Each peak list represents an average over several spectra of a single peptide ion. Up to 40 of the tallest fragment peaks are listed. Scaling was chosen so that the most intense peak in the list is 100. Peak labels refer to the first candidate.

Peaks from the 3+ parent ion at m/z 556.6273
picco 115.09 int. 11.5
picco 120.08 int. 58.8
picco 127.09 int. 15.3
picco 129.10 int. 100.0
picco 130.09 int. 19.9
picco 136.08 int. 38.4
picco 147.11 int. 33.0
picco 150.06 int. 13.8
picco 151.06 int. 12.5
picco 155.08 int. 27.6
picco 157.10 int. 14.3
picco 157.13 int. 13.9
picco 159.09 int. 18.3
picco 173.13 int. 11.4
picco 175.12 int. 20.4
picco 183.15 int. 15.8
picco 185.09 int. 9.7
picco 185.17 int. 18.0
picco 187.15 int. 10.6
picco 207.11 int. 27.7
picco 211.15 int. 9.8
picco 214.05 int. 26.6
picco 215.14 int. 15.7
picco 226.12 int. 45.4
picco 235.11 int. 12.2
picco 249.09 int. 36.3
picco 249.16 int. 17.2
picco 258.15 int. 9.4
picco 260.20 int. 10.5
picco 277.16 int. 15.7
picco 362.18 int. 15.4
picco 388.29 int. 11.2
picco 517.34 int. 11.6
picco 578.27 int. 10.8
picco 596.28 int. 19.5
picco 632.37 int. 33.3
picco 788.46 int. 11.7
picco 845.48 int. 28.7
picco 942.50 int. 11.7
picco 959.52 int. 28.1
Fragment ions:
ion	m/z
y1	147.11
y2	260.20
y3	388.29
y4	517.34
y5	632.37
y7	788.46
y8	845.48
y9	959.52
b2	249.09
b3	362.18
b5	596.28
y1-H2O	129.10
y1-NH3	130.09
y9-NH3	942.50
b2-CH4SO	185.09
b5-H2O	578.27
imm Y	136.08
Peptide candidates: {"TM(ox)LYAINGGVDEKLK": "99%"}
Modifications: oxidation on M2
Monoisotopic mass: 1666.8600 Da
Backbone bonds with an ion: 11 of 14
From protein: Formate acetyltransferase 1 (pflB, P09373)
Protein positions: 442-456
Stretches of unproven order: T1-M2, Y4-A5, G9-V10

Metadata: The sample analysed here came from Escherichia coli. These are HCD spectra.